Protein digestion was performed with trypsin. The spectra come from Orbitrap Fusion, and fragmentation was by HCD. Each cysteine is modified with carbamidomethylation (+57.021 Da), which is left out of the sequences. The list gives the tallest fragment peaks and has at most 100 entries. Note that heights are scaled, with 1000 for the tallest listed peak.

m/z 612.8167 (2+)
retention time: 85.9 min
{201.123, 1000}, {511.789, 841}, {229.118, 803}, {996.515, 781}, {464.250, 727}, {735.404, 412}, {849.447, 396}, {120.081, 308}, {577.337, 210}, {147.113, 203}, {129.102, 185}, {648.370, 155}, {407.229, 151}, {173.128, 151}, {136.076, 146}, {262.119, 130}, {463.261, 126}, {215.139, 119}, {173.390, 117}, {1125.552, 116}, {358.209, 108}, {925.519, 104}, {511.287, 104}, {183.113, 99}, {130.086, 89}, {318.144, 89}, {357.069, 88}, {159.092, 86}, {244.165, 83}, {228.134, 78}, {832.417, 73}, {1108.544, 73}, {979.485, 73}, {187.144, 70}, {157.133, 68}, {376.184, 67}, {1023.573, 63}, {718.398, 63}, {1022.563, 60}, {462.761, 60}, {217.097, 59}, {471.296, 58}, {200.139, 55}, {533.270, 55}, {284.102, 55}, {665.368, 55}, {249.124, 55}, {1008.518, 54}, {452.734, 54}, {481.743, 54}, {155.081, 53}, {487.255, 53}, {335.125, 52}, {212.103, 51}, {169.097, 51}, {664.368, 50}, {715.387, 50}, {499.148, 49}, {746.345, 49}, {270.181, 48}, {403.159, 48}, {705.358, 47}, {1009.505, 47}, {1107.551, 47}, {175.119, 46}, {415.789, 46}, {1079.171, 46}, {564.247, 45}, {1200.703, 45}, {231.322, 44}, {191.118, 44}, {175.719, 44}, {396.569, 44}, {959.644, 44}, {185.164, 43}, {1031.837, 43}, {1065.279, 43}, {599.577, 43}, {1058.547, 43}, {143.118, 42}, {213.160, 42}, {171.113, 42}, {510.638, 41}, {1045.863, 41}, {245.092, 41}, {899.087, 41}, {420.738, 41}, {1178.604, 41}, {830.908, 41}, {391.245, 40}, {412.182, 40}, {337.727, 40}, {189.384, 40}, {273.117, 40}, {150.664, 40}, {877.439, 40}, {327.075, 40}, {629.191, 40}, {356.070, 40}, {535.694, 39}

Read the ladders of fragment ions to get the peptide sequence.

Precursor m/z = 612.8167, charge = 2+, neutral mass = 1223.619 Da.

The y ladder begins at 19.018 (water plus a proton) and is read from the C-terminus:
y1 147.113: +128.095 = K
y3 407.229: +260.116 = a gap that could be L/I + M(+15.99), or P + Y
y4 464.250: +57.021 = G
y5 577.337: +113.087 = L/I
y6 648.370: +71.033 = A
y7 735.404: +87.034 = S
y8 849.447: +114.043 = N
y9 996.515: +147.068 = F
y10 1125.552: +129.037 = a gap consistent with E
Step from the last y ion to MH+: 99.07 = V

b fragments, read from the N-terminus, starting with one proton (1.007):
b2 229.118: +228.111 = a gap that could be D + L/I, or E + V, or M + P
b3 376.184: +147.066 = F

Partial sequence: V(129.037 Da)FNSALG(260.116 Da)K. Any L could be I.

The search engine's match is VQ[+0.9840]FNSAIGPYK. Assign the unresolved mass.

129.037 = Q[+0.9840] (calculated 129.043)
260.116 = PY (calculated 260.116)
The peptide's calculated mass is 1223.619 Da.

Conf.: confident
Fragment matches:
ion	m/z
immonium F	120.08
y1-H2O	129.10
y1-NH3	130.09
immonium Y	136.08
int IG-CO	143.12
y1	147.11
int GP	155.08
int IG	171.11
a2	201.12
b2	229.12
int FN	262.12
int NSA	273.12
int GPY	318.14
b3	376.18
y3	407.23
y4	464.25
y5	577.34
y6	648.37
y7	735.40
y8-NH3	832.42
y8	849.45
y9-NH3	979.49
y9	996.52
y10-H2O	1107.55
y10	1125.55